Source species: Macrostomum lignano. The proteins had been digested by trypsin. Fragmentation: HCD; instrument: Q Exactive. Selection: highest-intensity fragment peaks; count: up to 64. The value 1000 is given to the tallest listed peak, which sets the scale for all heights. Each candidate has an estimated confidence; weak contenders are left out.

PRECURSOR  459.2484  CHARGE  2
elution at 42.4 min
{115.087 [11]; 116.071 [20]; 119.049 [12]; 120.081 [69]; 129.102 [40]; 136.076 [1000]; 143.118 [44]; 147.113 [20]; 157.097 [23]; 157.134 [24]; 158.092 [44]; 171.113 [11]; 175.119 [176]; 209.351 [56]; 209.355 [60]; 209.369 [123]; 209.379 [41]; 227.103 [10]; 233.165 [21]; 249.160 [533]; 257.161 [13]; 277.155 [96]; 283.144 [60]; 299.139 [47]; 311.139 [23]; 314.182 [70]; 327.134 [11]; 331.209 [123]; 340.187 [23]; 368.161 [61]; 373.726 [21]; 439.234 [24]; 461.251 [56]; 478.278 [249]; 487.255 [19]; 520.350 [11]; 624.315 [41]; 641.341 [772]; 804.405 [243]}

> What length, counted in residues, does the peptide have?
Residues: 7.

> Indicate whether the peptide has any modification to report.
No, nothing to report.

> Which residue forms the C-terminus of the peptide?
Arginine (R)

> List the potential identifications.
1. LYYFGVR, probability 0.99

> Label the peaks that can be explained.
175.119 y(1), 331.209 y(3), 478.278 y(4), 641.341 y(5), 804.405 y(6), 277.155 b(2), 158.092 y(1)-NH3, 257.161 y(2)-NH3, 314.182 y(3)-NH3, 461.251 y(4)-NH3, 624.315 y(5)-NH3, 249.160 a(2), 129.102 internal GV-CO, 157.097 internal GV, 283.144 internal YF-CO, 299.139 internal YY-CO, 311.139 internal YF, 327.134 internal YY, 368.161 internal YFG, 120.081 imm(F), 136.076 imm(Y)

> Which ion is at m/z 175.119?
Assignment for m/z 175.119: y(1), i.e. the last residue (R), charge 1+.

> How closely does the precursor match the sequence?
Computed m/z 459.2476, giving +1.7 ppm error.

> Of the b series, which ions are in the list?
b2.

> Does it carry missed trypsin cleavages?
No.